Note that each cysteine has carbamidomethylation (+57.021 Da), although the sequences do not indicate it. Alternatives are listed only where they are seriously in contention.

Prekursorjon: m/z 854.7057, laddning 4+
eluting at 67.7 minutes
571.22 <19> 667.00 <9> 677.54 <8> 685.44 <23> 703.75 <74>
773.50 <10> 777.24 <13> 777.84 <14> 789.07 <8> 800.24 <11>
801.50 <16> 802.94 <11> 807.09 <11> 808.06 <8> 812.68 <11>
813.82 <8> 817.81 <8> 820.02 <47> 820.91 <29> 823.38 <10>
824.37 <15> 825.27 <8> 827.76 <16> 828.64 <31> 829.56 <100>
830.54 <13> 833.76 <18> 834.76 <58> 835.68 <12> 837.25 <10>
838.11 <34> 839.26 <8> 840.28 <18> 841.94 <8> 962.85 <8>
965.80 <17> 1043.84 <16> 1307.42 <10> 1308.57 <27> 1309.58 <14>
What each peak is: no assignments
ID: no reliable match
Measured neutral mass: 3414.794 Da

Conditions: Proteolytic enzyme: trypsin. Spectra were acquired by CID fragmentation. The fragment scans are low resolution (about ±0.5 m/z).